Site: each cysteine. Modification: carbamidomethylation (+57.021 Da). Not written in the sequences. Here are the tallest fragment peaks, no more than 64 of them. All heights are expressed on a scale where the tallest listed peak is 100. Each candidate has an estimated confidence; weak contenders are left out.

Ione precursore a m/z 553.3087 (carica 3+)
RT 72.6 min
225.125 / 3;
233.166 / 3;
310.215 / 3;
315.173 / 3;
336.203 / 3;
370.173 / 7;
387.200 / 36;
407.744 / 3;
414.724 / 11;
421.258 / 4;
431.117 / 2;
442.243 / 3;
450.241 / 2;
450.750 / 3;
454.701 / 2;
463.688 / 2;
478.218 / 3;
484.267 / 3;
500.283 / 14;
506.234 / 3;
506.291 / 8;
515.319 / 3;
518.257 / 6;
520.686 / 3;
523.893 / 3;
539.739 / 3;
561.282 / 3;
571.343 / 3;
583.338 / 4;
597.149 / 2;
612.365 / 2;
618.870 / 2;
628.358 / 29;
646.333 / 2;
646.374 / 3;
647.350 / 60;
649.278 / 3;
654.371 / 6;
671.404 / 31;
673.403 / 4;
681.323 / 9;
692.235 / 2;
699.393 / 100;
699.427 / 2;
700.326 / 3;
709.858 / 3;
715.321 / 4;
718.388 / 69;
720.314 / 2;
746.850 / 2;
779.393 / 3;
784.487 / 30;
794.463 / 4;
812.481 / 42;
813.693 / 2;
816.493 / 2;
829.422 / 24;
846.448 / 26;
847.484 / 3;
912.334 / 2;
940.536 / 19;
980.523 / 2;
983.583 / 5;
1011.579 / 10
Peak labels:
* 315.17 = y5-H2O++
* 370.17 = y3-NH3
* 387.20 = y3
* 414.72 = y7-H2O++
* 500.28 = y4
* 506.29 = b10++
* 571.34 = b5
* 628.36 = b6
* 647.35 = y5
* 671.40 = a7
* 699.39 = b7
* 718.39 = y6
* 784.49 = a8
* 794.46 = b8-H2O
* 812.48 = b8
* 829.42 = y7-NH3
* 846.45 = y7
* 940.54 = b9
* 983.58 = a10
* 1011.58 = b10
Best hit: RPLFGGAIQAFLPDR (99%)
Elemental formula: C77H120N22O19; Mass error: -3.5 ppm; Intensity explained: 79%; Cleavages seen: 8 of 14; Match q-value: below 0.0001; Observed mass: 1656.904 Da

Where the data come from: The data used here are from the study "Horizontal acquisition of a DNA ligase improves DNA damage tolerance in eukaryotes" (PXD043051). This one is from Adineta vaga. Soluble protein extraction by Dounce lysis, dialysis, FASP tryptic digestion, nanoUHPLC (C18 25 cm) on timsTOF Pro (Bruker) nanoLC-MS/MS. Sample conditions: material: whole animal soluble protein extract. Enzyme used for proteolysis: trypsin. Spectrometer: timsTOF Pro.